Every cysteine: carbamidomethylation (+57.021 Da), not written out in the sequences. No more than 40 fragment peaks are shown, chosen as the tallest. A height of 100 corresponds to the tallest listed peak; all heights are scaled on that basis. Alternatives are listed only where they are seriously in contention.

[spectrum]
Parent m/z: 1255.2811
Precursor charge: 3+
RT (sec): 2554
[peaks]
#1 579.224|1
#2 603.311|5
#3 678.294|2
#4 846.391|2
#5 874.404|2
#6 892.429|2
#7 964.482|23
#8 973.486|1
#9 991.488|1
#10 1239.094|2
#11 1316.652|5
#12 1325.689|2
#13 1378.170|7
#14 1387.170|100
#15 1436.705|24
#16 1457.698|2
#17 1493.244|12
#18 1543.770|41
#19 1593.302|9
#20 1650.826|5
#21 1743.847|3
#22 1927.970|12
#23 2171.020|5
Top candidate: FMDANVTLVPSITSSSADPSGRVDTWPTLDGELER
Certainty: highly likely, 90%
Monoisotopic mass: 3762.8047 Da
Explained intensity: 91%
Annotated peaks:
y26(2+)	1387.170
y29(2+)	1543.770
y27(2+)	1436.705
y17(2+)	964.482
y28(2+)	1493.244
y17	1927.970
y30(2+)	1593.302
y26-18(2+)	1378.170
y11	1316.652
y5	603.311
b6	678.294
b8	892.429
b9-18	973.486
b9	991.488
b5	579.224

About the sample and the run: The sample comes from Arabidopsis thaliana. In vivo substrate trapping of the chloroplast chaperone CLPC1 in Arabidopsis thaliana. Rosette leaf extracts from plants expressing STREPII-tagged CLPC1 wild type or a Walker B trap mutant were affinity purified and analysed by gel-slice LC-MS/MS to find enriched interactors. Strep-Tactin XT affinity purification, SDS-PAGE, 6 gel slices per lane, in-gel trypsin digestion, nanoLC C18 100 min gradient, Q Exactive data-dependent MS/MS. Sample details: material: rosette leaf, StrepTactin affinity eluate. The digesting enzyme was trypsin. Which instrument? Q Exactive.